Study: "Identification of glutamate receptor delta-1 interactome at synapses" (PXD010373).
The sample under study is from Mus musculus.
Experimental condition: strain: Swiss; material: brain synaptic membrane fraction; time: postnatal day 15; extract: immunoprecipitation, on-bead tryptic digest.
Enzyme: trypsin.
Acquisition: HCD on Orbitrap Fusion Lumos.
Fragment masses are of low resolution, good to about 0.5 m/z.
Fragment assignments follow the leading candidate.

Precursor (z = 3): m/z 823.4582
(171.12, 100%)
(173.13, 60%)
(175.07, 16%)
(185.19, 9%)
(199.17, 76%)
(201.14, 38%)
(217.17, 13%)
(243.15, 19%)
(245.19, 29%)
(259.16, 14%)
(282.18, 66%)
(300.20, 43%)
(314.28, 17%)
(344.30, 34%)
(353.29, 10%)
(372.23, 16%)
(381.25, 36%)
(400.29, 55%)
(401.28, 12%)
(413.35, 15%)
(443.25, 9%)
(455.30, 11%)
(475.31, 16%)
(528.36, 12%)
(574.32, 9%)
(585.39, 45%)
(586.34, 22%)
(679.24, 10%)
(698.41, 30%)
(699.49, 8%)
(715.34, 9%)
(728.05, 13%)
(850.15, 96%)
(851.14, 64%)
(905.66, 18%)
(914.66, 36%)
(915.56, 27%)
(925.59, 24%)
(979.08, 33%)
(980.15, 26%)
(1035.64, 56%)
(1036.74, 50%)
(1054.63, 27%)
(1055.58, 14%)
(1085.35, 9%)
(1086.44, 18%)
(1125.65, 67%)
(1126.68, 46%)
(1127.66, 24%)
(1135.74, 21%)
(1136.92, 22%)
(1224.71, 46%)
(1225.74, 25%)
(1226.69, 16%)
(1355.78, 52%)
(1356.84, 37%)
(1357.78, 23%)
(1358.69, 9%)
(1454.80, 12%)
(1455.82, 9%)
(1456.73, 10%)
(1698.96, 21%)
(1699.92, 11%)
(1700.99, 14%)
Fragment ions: 171.12: a(2), 175.07: y(1), 199.17: b(2), 282.18: b(3)-H2O, 300.20: b(3), 381.25: b(4)-H2O, 400.29: y(3), 401.28: y(3) iso1, 528.36: y(4), 585.39: y(5), 586.34: y(5) iso1, 698.41: y(6), 699.49: y(6) iso1, 728.05: y(13)++, 850.15: y(15)++, 905.66: y(16)-H2O++, 914.66: y(16)++, 925.59: y(8), 979.08: y(17)++, 1035.64: y(18)++, 1054.63: y(9), 1055.58: y(9) iso1, 1085.35: y(19)++, 1125.65: y(10), 1126.68: y(10) iso1, 1135.74: y(20)++, 1224.71: y(11), 1225.74: y(11) iso1, 1355.78: y(12), 1356.84: y(12) iso1, 1454.80: y(13), 1455.82: y(13) iso1, 1698.96: y(15), 1699.92: y(15) iso1
Top candidate: VVTVLEEPFVMVAENILGQPKR [near certain]
Molecular formula: C112H186N28O32S
Theoretical neutral mass: 2467.3509 Da
Mass error: +0.8 ppm
Order taken from the database: P8-F9, N15-I16, P20-K21